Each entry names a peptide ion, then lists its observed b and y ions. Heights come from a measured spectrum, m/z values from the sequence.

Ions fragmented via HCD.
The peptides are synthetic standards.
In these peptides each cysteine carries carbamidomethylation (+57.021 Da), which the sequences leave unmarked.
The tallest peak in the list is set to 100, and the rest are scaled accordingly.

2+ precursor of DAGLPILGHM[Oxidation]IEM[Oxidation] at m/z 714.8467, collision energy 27
166.053	16	y1+
187.071	12	b2+
244.093	100	b3+
295.096	7	y2+
357.177	27	b4+
454.230	6	b5+
536.762	54	y9++
555.215	2	y4+
567.314	4	b6+
593.304	2	y10++
680.398	2	b7+
692.274	2	y5+
749.296	12	y6+
862.380	9	y7+
975.464	3	y8+
1021.514	1	b10+
1072.517	60	y9+
1134.598	4	b11+
1263.640	4	b12+

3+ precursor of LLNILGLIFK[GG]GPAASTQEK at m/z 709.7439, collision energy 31
147.113	3	y1+
227.175	31	b2+
276.155	4	y2+
341.218	66	b3+
404.214	3	y3+
416.214	17	y8++
444.725	4	y9++
454.302	27	b4+
505.262	6	y4+
565.794	20	y10++
567.386	7	b5+
592.294	18	y5+
624.408	11	b6+
639.328	35	y11++
663.331	17	y6+
695.870	21	y12++
734.368	7	y7+
737.492	7	b7+
752.412	8	y13++
780.923	40	y14++
831.421	44	y8+
837.465	48	y15++
850.576	4	b8+
888.442	100	y9+
894.007	12	y16++
951.028	26	y17++
997.644	1	b9+
1007.570	4	y18++
1130.580	18	y10+
1239.782	1	b10+
1277.648	23	y11+
1296.804	1	b11+
1390.733	6	y12+
1560.838	2	y14+

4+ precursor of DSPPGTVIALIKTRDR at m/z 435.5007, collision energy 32
175.119	47	y1+
203.066	14	b2+
301.191	3	y7+++
324.870	9	y8+++
338.198	7	y5++
362.565	3	y9+++
394.741	26	y6++
451.283	41	y7++
480.628	40	y13+++
486.801	100	y8++
512.979	27	y14+++
543.343	48	y9++
547.295	3	y4+
592.877	12	y10++
643.401	13	y11++
671.912	43	y12++
720.438	42	y13++

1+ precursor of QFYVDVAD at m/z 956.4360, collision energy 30
205.082	7	y2+
276.134	66	b2+
439.198	100	b3+
538.266	8	b4+
653.293	26	b5+

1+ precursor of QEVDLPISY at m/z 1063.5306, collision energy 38
182.081	19	y1+
258.108	100	b2+
269.113	52	y2+
357.177	50	b3+
382.197	10	y3+
472.204	40	b4+
479.250	31	y4+
585.288	6	b5+
592.334	4	y5+
682.341	4	b6+

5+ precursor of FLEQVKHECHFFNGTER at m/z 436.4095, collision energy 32
175.119	55	y1+
203.108	8	y3++
231.619	1	y4++
261.160	18	b2+
304.162	100	y2+
390.202	2	b3+
405.209	29	y3+
436.877	3	b10+++
462.231	28	y4+
485.899	3	b11+++
504.238	2	y8++
576.274	24	y5+
586.282	5	b9++
654.811	33	b10++
717.304	4	y11++
723.342	4	y6+
728.346	9	b11++
870.410	1	y7+

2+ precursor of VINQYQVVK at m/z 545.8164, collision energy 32
147.113	25	y1+
213.160	29	b2+
246.181	13	y2+
327.203	5	b3+
345.250	8	y3+
439.740	4	y7++
473.308	8	y4+
496.282	3	y8++
618.325	3	b5+
636.372	23	y5+
764.430	15	y6+
845.452	3	b7+
878.473	100	y7+
991.557	12	y8+

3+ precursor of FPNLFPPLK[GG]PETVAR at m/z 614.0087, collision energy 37
175.119	6	y1+
245.128	4	b2+
246.156	1	y2+
336.687	10	y6++
345.224	2	y3+
359.171	5	b3+
446.272	15	y4+
457.756	3	y7++
472.255	12	b4+
562.825	4	y9++
575.315	12	y5+
611.351	11	y10++
619.324	14	b5+
672.367	100	y6+
716.377	4	b6+
914.505	7	y7+
926.513	3	b8+
1027.589	3	y8+
1124.642	5	y9+
1221.695	3	y10+